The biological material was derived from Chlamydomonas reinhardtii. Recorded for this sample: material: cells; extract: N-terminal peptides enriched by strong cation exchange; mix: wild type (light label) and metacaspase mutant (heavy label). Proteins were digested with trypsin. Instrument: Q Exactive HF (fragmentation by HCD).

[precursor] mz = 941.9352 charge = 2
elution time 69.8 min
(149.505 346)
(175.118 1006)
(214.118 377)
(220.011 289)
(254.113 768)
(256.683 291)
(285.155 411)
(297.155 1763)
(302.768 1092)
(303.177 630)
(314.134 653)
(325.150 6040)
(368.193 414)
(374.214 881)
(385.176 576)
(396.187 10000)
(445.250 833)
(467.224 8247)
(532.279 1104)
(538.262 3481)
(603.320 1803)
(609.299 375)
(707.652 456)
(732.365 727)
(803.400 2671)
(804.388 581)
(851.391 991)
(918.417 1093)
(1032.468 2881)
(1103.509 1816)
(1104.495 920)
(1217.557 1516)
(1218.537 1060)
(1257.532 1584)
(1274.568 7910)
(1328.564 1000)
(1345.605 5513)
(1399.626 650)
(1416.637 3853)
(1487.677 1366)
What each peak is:
396.187 → b5
467.224 → b6
1274.568 → y14
325.150 → b4
1345.605 → y15
1416.637 → y16
538.262 → b7
1032.468 → y11
803.400 → y9
1103.509 → y12
603.320 → y7
297.155 → a4
1257.532 → y14-NH3
1217.557 → y13
1487.677 → y17
532.279 → y6
918.417 → y10
175.118 → y1
851.391 → b11
374.214 → y4
445.250 → y5
254.113 → b3
732.365 → y8
1399.626 → y16-NH3
303.177 → y3
368.193 → a5
285.155 → internal AAAA
214.118 → internal AAA
609.299 → b8
Interpretation: (-17.03)-QAAAAAAAGNANDAEASAAGAR [0.99]
Elemental formula: C74H119N27O31; Monoisotopic mass: 1881.8565 Da; Explained intensity: 91%; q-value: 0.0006; Protein match: Uncharacterized protein (CHLRE_12g532650v5, A0A2K3D4Y1); Organism: Chlamydomonas reinhardtii; Neutral mass: 1881.856 Da; Stretches of unproven order: Q1-A3, G20-A21